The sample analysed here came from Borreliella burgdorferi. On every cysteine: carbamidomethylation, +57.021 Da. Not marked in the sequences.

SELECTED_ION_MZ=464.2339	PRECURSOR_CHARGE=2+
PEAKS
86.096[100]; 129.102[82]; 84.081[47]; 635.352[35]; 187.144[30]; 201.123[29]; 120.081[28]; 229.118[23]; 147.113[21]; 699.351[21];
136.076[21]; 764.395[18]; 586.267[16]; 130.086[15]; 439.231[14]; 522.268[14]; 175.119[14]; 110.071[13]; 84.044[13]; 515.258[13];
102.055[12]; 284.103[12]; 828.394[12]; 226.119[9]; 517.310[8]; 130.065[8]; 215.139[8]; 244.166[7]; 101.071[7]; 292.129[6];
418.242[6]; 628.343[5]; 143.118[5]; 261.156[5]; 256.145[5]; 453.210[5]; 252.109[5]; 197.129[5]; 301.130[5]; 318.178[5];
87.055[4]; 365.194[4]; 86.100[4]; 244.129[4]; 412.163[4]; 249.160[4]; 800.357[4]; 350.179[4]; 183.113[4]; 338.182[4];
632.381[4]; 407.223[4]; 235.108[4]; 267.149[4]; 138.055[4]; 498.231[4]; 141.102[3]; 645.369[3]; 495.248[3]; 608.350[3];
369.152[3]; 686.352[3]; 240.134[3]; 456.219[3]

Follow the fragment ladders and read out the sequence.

For precursor m/z 464.2339 and charge 2+: neutral mass 926.453 Da.

The y ions, taken from the C-terminus, build up from water plus a proton (19.018):
y1 175.119: +156.101 = R
y2 338.182: +163.063 = Y
y3 439.231: +101.049 = T
y4 586.267: +147.036 = M(+15.99)
y5 699.351: +113.084 = L/I
y6 828.394: +129.043 = E
Subtract the last y ion from the whole peptide (MH+): 99.07 = V

Peptide match VEIM[Oxidation]TYR; calc. mass 926.453 Da. The masses do not tell L from I, so that choice is not read from the ladders.

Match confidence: 0.99
Matched peaks: 84.044 (immonium E-18), 86.096 (immonium L/I), 102.055 (immonium E), 136.076 (immonium Y), 175.119 (y1), 201.123 (a2), 229.118 (b2), 318.178 (y5-64^2+), 338.182 (y2), 350.179 (y5^2+), 439.231 (y3), 522.268 (y4-64), 586.267 (y4), 635.352 (y5-64), 699.351 (y5), 764.395 (y6-64), 828.394 (y6)